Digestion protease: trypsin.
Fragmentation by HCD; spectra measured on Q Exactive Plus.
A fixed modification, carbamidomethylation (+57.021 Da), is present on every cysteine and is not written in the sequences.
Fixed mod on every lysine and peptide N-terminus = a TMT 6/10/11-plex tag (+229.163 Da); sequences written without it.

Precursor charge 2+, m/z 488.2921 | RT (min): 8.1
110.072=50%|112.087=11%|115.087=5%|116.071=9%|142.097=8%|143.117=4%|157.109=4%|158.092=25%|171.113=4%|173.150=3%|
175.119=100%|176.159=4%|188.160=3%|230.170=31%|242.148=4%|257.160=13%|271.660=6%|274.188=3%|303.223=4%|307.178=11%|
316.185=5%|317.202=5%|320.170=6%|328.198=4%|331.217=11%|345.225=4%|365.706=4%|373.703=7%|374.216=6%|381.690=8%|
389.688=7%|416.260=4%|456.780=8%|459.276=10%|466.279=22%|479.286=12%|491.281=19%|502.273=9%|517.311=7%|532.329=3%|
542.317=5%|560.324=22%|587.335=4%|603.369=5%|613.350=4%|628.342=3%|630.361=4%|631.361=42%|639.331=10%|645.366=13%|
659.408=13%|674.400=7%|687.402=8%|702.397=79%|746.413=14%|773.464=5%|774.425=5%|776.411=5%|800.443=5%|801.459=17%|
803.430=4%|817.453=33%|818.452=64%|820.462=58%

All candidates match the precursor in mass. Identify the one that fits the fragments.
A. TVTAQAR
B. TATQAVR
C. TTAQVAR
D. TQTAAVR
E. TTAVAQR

Answer: D

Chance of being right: 0.99
Fragment ions:
  112.087 Imm-R-NH3
  143.117 int. AV-CO
  157.109 y1-H2O
  158.092 y1-NH3
  171.113 int. AV
  175.119 y1
  230.170 cleaved tag
  242.148 int. AAV
  257.160 y2-NH3
  274.188 y2
  303.223 a1
  328.198 y3-NH3
  331.217 b1
  345.225 y3
  416.260 y4
  459.276 b2
  479.286 parent-H2O++
  517.311 y5
  532.329 a3
  542.317 b3-H2O
  560.324 b3
  603.369 a4
  613.350 b4-H2O
  628.342 y6-NH3
  631.361 b4
  645.366 y6
  674.400 a5
  702.397 b5
  801.459 b6